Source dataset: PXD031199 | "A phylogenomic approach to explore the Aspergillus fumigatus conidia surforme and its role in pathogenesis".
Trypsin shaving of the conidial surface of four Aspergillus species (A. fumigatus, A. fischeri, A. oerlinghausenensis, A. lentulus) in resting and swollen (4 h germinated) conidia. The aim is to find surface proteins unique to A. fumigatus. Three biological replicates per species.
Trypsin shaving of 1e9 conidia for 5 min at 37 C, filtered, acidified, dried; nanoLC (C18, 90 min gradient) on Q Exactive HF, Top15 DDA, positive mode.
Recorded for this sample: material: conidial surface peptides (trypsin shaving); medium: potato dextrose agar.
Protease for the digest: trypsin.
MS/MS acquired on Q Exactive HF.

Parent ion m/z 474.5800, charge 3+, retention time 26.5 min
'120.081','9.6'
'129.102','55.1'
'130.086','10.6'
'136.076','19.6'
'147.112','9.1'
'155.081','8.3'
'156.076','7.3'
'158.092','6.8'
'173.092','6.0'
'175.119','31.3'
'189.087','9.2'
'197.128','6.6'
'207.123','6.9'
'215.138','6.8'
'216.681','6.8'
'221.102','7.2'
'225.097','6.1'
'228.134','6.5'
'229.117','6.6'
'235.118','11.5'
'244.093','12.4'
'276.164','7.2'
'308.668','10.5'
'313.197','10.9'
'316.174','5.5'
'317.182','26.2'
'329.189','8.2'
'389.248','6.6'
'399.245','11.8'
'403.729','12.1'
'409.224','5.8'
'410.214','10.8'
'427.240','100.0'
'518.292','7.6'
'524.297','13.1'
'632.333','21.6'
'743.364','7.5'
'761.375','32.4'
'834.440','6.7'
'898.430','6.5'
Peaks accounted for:
- 175.119: y1
- 276.164: y2
- 389.248: y3
- 518.292: y4
- 632.333: y5
- 761.375: y6
- 898.430: y7
- 313.197: b3
- 427.240: b4
- 524.297: b5
- 158.092: y1-17
- 743.364: y6-18
- 409.224: b4-18
- 410.214: b4-17
- 399.245: a4
- 197.128: IT-18 internal
- 207.123: PH-28 internal
- 215.138: IT internal
- 235.118: PH internal
- 244.093: EN internal
Candidate sequences:
1. RGVNPHENEITR - confident, 99%
Calculated mass: 1420.7171 Da; Precursor error: +0.7 ppm; Intensity explained: 58%; Cleavages seen: 9 of 11; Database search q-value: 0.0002; Measured neutral mass: 1420.718 Da